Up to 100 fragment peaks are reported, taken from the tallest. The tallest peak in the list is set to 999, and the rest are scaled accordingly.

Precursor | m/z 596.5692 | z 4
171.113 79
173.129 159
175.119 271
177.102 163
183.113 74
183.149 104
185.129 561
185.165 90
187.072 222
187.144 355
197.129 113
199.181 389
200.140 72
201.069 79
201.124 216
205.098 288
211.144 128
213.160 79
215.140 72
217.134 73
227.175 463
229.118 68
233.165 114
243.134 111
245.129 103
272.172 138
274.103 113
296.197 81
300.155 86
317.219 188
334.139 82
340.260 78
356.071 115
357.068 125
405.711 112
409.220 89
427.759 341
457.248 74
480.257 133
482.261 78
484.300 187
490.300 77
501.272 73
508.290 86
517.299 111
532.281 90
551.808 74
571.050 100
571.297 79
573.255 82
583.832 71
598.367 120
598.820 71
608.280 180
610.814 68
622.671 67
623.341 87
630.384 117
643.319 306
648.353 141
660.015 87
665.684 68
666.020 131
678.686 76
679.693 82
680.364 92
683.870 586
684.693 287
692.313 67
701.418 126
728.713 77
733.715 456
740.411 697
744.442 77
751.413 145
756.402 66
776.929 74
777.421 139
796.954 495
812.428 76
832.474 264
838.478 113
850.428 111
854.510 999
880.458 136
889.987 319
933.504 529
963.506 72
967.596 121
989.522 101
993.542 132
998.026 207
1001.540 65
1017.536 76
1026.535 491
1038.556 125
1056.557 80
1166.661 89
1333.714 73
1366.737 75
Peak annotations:
| m/z | ion |
|---|---|
| 317.219 | y(3) +GLK |
| 517.299 | y(5) +AE |
| 630.384 | y(6) +L |
| 701.418 | y(7) +A |
| 838.478 | y(8) +H |
| 1038.556 | y(10) +AE |
| 1166.661 | y(11) +K |
| 583.832 | y(11) 2+ |
| 648.353 | y(12) 2+ +E |
| 1366.737 | y(13) +A |
| 683.870 | y(13) 2+ |
| 740.411 | y(14) 2+ +I |
| 796.954 | y(15) 2+ +L |
| 832.474 | y(16) 2+ +A |
| 889.987 | y(17) 2+ +D |
| 933.504 | y(18) 2+ +S |
| 622.671 | y(18) 3+ |
| 998.026 | y(19) 2+ +E |
| 665.684 | y(19) 3+ |
| 1026.535 | y(20) 2+ +G |
| 684.693 | y(20) 3+ |
| 733.715 | y(21) 3+ +F |
| 185.129 | b(2) +AI |
| 274.103 | internal GES |
| 300.155 | internal DAL |
| 334.139 | internal FGE |
| 666.020 | y(19) 3+ isotope |
Hits: {"AIFGESDALIAEKAEHALAEGLK": 0.99}
Backbone bonds with an ion: 17 of 22 | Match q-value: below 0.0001 | From protein: Triosephosphate isomerase (Tpi, P29613) | Protein positions: 99-121 | Precursor neutral mass: 2382.248 Da

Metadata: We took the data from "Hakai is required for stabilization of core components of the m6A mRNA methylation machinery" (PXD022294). The analysed material came from Drosophila melanogaster. Conditions of this sample: strain: S2R+; material: cells; genotype: control knockdown (lacZ dsRNA). Protease used: trypsin. Spectra were recorded on Q Exactive Plus using HCD fragmentation.